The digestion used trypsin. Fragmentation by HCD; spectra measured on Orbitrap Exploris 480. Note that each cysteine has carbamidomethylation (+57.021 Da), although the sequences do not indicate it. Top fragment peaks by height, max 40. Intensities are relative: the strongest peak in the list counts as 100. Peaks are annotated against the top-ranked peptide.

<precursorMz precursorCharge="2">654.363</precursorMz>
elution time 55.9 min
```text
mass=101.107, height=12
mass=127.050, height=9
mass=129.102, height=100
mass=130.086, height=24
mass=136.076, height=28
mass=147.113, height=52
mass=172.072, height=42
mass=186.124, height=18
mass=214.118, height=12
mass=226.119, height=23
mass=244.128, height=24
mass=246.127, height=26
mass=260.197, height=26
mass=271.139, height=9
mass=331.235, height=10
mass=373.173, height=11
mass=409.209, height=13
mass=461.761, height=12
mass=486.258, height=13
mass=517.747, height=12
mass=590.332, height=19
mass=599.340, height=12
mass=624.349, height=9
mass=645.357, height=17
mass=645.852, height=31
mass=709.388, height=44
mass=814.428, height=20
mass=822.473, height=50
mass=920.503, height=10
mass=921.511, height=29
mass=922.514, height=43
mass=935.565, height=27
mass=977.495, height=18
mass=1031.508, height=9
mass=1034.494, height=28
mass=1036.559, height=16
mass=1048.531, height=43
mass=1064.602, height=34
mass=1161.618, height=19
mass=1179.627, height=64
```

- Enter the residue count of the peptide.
  Length: 11 residues.

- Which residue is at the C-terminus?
  The residue is lysine (K).

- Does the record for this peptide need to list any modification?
  No reportable modification.

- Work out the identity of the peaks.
  y1: 147.113
y2: 260.197
y3: 331.235
y6: 709.388
y7: 822.473
y8: 935.565
y9: 1064.602
y10: 1179.627
b2: 244.128
b3: 373.173
b4: 486.258
b5: 599.340
b7: 814.428
b8: 977.495
b9: 1048.531
b10: 1161.618
y1-H2O: 129.102
y1-NH3: 130.086
b2-H2O: 226.119
b9-NH3: 1031.508
a1: 101.107
precursor-H2O++: 645.357
precursor-NH3++: 645.852
Y immonium: 136.076

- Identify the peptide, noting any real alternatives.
  KDELLTNYAIK, 99%

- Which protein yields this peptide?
  Protein translocase subunit SecA (secA, Q89ZL5, Bacteroides thetaiotaomicron), residues 475 to 485 (not unique: other genes encoding it, 3).

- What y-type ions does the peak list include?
  y1, y2, y3, y6, y7, y8, y9 and y10.